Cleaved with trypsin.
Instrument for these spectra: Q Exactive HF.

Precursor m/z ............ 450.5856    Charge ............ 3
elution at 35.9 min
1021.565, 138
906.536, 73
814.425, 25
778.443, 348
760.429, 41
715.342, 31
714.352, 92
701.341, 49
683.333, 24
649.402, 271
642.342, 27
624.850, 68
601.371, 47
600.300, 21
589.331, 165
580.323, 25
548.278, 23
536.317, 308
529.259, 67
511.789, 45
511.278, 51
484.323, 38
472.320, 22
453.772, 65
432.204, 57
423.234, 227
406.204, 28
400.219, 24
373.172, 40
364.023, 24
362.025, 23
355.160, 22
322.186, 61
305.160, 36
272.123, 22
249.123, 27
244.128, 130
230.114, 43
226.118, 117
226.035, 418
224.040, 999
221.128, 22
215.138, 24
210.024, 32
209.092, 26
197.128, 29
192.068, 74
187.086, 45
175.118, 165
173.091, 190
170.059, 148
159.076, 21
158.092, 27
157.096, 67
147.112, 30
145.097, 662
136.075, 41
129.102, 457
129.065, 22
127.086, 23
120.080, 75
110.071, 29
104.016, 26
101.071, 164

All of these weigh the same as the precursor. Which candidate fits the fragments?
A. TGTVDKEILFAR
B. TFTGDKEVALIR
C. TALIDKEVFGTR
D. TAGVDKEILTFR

D, TAGVDKEILTFR. Matches (b and y ions) = 3 for A, 4 for B, 4 for C and 15 for D.

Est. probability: 99%
Interpreted peaks: internal-AG-CO at 101.071 | immonium F at 120.080 | internal-AG at 129.065 | internal-GV-CO at 129.102 | a2 at 145.097 | internal-GV at 157.096 | y1-NH3 at 158.092 | b2 at 173.091 | y1 at 175.118 | internal-LT-H2O at 197.128 | internal-LT at 215.138 | internal-TF-CO at 221.128 | b3 at 230.114 | internal-DK at 244.128 | internal-TF at 249.123 | internal-GVD at 272.123 | y2-NH3 at 305.160 | y2 at 322.186 | internal-DKE-H2O at 355.160 | internal-DKE at 373.172 | internal-GVDK at 400.219 | y3-NH3 at 406.204 | y3 at 423.234 | y7 2+ at 453.772 | y4 at 536.317 | y10-H2O 2+ at 580.323 | y10 2+ at 589.331 | y11 2+ at 624.850 | y5 at 649.402 | b7-H2O at 683.333 | b7 at 701.341 | y6-H2O at 760.429 | y6 at 778.443 | b8 at 814.425 | y7 at 906.536 | y8 at 1021.565